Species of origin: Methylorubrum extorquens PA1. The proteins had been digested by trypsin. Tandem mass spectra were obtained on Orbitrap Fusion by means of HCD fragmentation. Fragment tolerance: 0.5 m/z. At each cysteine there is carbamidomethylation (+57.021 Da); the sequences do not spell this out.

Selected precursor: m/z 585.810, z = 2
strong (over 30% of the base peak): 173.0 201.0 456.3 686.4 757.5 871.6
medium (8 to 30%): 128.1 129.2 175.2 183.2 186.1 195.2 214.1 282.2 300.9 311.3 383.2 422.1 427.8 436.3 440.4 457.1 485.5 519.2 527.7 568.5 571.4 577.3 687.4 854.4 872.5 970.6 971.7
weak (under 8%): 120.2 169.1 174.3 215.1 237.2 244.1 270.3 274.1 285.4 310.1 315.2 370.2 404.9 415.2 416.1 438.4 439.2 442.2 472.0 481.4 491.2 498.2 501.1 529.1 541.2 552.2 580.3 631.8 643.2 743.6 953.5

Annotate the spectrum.
175.2 [y1 +R], 456.3 [y4 +PAL], 571.4 [y5 +D], 686.4 [y6 +D], 757.5 [y7 +A], 871.6 [y8 +N], 436.3 [y8^2+], 970.6 [y9 +V], 201.0 [b2 +VT], 485.5 [b5 +VNA], 270.3 [y2-H2O], 438.4 [y4-H2O], 854.4 [y8-NH3], 953.5 [y9-NH3], 183.2 [b2-H2O], 282.2 [b3-H2O], 173.0 [a2], 457.1 [y4 iso1], 687.4 [y6 iso1], 872.5 [y8 iso1], 971.7 [y9 iso1]

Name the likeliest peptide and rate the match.
VTVNADDPALR
Reliability: high

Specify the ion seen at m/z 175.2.
m/z 175.2 = y1; the last residue (R), charge 1+.